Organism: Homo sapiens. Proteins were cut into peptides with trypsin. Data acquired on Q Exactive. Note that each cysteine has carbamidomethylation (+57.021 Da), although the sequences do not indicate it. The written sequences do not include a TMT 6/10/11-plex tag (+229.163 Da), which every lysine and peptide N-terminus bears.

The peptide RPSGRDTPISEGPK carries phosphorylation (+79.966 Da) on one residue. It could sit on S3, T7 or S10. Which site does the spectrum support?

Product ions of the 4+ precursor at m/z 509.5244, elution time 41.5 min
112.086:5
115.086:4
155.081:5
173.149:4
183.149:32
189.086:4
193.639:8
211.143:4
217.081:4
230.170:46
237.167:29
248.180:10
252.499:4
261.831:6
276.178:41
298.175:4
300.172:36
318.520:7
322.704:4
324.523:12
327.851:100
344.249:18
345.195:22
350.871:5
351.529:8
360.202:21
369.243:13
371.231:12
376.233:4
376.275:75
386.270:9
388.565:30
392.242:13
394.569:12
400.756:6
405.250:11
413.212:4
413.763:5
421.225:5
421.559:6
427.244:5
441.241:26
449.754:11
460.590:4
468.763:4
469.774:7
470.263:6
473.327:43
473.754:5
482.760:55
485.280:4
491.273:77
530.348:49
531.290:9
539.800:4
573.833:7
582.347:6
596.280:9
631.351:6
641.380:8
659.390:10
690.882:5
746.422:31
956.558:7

Answer: T7 (RPSGRDT(ph)PISEGPK). Placement on T7 fits y5 at 746.422 and y7 at 956.558; placement on S10 does not. Modification at T7 explains b6^3 at 300.172, b5^2 at 392.242 and b6^2 at 449.754; modification at S3 does not.

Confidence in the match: confident
Assigned peaks:
ion	m/z
y1	376.28
y2	473.33
y2^2	237.17
y3	530.35
y4	659.39
y5	746.42
y7	956.56
b1	386.27
b1^2	193.64
b5^2	392.24
b5^3	261.83
b6^2	449.75
b6^3	300.17
y4-18	641.38
y7-18^2	469.77
b6-17^2	441.24
b7-98^2	491.27
b8-98^2	539.80
int(GP)	155.08
int(PI-28)	183.15
int(SE-28)	189.09
int(PI)	211.14
int(SE)	217.08
int(PIS)	298.18
R-17 immonium	112.09
tag ion	230.17